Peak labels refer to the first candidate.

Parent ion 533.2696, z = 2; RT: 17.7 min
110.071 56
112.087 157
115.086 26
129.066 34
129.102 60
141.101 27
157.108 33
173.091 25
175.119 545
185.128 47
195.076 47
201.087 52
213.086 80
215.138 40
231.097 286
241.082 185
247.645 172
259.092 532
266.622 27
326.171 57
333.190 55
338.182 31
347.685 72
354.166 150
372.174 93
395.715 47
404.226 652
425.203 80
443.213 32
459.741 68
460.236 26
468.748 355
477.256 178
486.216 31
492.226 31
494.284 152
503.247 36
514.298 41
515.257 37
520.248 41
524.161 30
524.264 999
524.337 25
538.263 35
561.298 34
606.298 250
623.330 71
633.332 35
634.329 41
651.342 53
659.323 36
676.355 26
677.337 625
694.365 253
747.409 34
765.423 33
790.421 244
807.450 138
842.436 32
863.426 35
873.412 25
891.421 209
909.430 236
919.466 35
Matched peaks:
175.119,y1
494.284,y3
623.330,y4
694.365,y5
347.685,y5++
807.450,y6
404.226,y6++
468.748,y7++
259.092,b2
372.174,b3
443.213,b4
891.421,b7
157.108,y1-H2O
477.256,y3-NH3
606.298,y4-NH3
676.355,y5-H2O
677.337,y5-NH3
790.421,y6-NH3
395.715,y6-NH3++
919.466,y7-NH3
459.741,y7-H2O++
460.236,y7-NH3++
241.082,b2-H2O
354.166,b3-H2O
425.203,b4-H2O
873.412,b7-H2O
231.097,a2
863.426,a7
524.264,precursor-H2O++
173.091,int(AE-CO)
185.128,int(IA)
201.087,int(AE)
520.248,int(AEYR)
112.087,imm(R-NH3)
Sequence: EEIAEYRR, 0.99
Modifications: none
Elemental formula: C45H72N14O16
Calculated mass: 1064.5251 Da
Intensity explained: 82%
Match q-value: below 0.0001
Measured neutral mass: 1064.525 Da
Stretches of unproven order: Y6-R7

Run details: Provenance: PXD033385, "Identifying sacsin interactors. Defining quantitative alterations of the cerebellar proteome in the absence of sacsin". The study's record names Homo sapiens and Mus musculus. Conditions of this sample: strain: C57BL/6; material: cerebellum; genotype: wild type; extract: whole tissue lysate (8 M urea); method: Orbitrap Exploris 480. The protease used was trypsin. Which fragmentation method? HCD.